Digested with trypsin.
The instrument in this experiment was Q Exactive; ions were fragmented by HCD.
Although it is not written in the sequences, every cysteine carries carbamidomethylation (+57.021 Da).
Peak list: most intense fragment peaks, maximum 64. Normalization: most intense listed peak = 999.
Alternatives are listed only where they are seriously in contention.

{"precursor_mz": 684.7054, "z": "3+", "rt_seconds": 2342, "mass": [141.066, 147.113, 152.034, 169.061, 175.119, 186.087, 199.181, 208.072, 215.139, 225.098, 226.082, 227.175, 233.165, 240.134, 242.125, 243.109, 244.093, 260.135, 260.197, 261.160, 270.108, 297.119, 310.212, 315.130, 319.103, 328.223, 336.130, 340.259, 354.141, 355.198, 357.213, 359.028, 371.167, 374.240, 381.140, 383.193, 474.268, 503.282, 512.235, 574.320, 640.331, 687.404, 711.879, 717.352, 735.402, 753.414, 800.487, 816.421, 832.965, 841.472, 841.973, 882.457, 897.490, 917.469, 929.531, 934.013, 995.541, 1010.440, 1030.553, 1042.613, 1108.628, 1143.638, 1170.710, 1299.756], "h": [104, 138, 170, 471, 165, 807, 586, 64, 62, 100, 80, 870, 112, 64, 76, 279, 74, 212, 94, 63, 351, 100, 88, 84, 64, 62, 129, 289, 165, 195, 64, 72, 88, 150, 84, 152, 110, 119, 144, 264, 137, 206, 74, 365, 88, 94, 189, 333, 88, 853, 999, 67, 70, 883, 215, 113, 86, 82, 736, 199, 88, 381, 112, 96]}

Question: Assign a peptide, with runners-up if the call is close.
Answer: GQGQPGDIEKLELLAENIK (confident)

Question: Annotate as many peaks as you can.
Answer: y(1)+ (147.113), b(2)-NH3+ (169.061), b(2)+ (186.087), b(3)-H2O+ (225.098), b(3)-NH3+ (226.082), b(3)+ (243.109), y(2)+ (260.197), internal-PGD (270.108), internal-AEN-H2O (297.119), internal-AEN (315.130), b(4)-NH3+ (354.141), y(3)-NH3+ (357.213), b(4)+ (371.167), y(3)+ (374.240), internal-PGDI (383.193), y(4)+ (503.282), internal-PGDIE (512.235), y(5)+ (574.320), internal-PGDIEK (640.331), y(6)+ (687.404), y(7)+ (800.487), y(15)-NH3++ (832.965), y(15)++ (841.472), y(15)++ 13C (841.973), y(8)+ (929.531), y(17)++ (934.013), y(9)+ (1042.613), y(10)+ (1170.710), y(11)+ (1299.756)

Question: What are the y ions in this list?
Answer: y1, y2, y3, y4, y5, y6, y7, y8, y9, y10, y11, y15 and y17.

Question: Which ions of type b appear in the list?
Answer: b2, b3 and b4.

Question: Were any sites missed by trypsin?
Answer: Count: 1. Location: after K10.